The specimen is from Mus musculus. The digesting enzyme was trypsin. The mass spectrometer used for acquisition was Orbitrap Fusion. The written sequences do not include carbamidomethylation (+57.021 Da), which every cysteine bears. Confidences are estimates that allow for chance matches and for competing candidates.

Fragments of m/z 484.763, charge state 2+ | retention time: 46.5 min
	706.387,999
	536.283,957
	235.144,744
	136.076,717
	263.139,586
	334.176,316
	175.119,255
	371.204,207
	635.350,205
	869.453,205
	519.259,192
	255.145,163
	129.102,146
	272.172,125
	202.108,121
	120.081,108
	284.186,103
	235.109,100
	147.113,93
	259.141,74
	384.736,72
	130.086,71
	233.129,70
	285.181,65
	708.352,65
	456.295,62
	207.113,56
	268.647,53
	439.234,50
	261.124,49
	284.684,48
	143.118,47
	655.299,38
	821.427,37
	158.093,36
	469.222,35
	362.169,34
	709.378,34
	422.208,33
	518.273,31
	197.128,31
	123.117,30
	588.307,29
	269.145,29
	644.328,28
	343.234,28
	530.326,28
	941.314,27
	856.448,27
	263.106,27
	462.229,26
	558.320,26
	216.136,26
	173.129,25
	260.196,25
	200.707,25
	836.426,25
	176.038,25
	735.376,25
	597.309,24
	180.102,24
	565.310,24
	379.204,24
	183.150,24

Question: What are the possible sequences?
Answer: VYAVPYTR
ID confidence: very high

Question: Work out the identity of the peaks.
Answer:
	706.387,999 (y6)
	536.283,957 (y4)
	235.144,744 (a2)
	136.076,717 (immonium Y)
	263.139,586 (b2)
	334.176,316 (b3)
	175.119,255 (y1)
	371.204,207 (?)
	635.350,205 (y5)
	869.453,205 (y7)
	519.259,192 (y4-NH3)
	255.145,163 (?)
	129.102,146 (?)
	272.172,125 (?)
	202.108,121 (?)
	120.081,108 (?)
	284.186,103 (?)
	235.109,100 (int. YA)
	147.113,93 (?)
	259.141,74 (y2-NH3)
	384.736,72 (?)
	130.086,71 (?)
	233.129,70 (int. PY-CO)
	285.181,65 (?)
	708.352,65 (?)
	456.295,62 (?)
	207.113,56 (int. YA-CO)
	268.647,53 (y4^2)
	439.234,50 (y3)
	261.124,49 (int. PY)
	284.684,48 (?)
	143.118,47 (?)
	655.299,38 (?)
	821.427,37 (?)
	158.093,36 (y1-NH3)
	469.222,35 (?)
	362.169,34 (int. PYT)
	709.378,34 (?)
	422.208,33 (y3-NH3)
	518.273,31 (y4-H2O)
	197.128,31 (int. VP)
	123.117,30 (?)
	588.307,29 (?)
	269.145,29 (?)
	644.328,28 (?)
	343.234,28 (?)
	530.326,28 (?)
	941.314,27 (?)
	856.448,27 (?)
	263.106,27 (?)
	462.229,26 (?)
	558.320,26 (?)
	216.136,26 (?)
	173.129,25 (?)
	260.196,25 (?)
	200.707,25 (?)
	836.426,25 (?)
	176.038,25 (?)
	735.376,25 (?)
	597.309,24 (?)
	180.102,24 (?)
	565.310,24 (?)
	379.204,24 (?)
	183.150,24 (?)

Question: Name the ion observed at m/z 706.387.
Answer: The ion at m/z 706.387 is y6, corresponding to the last 6 residues (AVPYTR), charge 1+.